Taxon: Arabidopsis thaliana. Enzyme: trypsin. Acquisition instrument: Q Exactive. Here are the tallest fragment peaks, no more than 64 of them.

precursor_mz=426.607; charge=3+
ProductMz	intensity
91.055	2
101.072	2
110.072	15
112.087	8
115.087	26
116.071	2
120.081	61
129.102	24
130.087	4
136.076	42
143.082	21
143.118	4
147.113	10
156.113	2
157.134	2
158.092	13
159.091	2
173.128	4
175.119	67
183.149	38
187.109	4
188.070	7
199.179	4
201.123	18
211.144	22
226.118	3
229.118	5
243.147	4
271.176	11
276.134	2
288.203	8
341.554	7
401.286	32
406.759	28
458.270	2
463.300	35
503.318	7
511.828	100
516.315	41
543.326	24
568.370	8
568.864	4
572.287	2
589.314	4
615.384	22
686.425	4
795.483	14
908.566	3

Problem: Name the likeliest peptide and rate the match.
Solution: AALPIIRPTIGR (highly likely, 85%) / AALPIIRPTGIR (less likely, 15%)
These differ by one swap of neighbours.

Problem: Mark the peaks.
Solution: 511.828 y9++, 175.119 y1, 183.149 internal LP-CO, 463.300 y8++, 406.759 y7++, 115.087 a2, 543.326 y5, 211.144 internal LP, 143.082 b2, 795.483 y7-NH3, 158.092 y1-NH3, 112.087 imm. R-NH3, 568.370 y10++, 503.318 y9-NH3++, 341.554 y9+++, 908.566 y8-NH3